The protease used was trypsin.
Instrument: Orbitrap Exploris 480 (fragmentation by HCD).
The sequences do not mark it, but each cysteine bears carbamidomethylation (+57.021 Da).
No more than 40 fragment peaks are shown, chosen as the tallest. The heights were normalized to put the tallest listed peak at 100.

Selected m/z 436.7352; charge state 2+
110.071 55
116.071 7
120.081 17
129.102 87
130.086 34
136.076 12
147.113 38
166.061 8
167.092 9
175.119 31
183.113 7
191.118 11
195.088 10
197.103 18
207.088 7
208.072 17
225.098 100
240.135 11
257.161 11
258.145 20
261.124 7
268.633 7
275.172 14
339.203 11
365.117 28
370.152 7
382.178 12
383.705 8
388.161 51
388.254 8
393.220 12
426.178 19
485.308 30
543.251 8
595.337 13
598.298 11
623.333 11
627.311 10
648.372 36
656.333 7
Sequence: SHYPLQK
Confidence: secure, 99%
Modified residues: none | Molecular formula: C40H61N11O11 | Calculated monoisotopic mass: 871.4552 Da | Intensity explained: 70% | Neutral mass: 871.456 Da | Residues whose order the peaks leave open: none
Assigned peaks: y1 147.113 | y2 275.172 | y3 388.254 | y4 485.308 | y5 648.372 | y6²⁺ 393.220 | b2 225.098 | b3 388.161 | b5 598.298 | y1-H2O 129.102 | y1-NH3 130.086 | y2-H2O 257.161 | y2-NH3 258.145 | b2-H2O 207.088 | b3-H2O 370.152 | a2 197.103 | int. YP 261.124 | int. PLQ 339.203 | Imm-H 110.071 | Imm-Y 136.076